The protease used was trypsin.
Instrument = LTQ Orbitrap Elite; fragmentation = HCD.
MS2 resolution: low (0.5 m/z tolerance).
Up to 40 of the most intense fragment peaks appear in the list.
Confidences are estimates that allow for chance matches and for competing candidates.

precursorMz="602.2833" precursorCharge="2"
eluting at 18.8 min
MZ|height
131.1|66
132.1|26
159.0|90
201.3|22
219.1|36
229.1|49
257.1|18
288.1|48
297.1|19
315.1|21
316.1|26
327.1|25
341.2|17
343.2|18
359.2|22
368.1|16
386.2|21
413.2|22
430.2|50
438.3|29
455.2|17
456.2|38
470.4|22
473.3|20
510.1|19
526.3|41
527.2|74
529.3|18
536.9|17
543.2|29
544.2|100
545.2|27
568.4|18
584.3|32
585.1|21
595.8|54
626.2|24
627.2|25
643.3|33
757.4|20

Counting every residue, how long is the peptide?
The peptide has 12 residues.

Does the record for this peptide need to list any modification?
Negative.

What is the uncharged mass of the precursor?
(m/z − 1.00728) × 2 = 1202.552 Da.

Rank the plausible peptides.
SAEANAVNNNSL (99%)

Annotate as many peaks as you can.
131.1 [a2], 132.1 [y1], 159.0 [b2], 219.1 [y2], 288.1 [b3], 341.2 [b4-H2O], 359.2 [b4], 430.2 [y4-NH3], 455.2 [b5-H2O], 456.2 [b5-NH3], 473.3 [b5], 526.3 [b6-H2O], 527.2 [b6-NH3], 543.2 [y5-H2O], 544.2 [b6], 545.2 [b6 isotope], 643.3 [b7], 757.4 [b8]

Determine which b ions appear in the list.
b2, b3, b4, b5, b6, b7 and b8.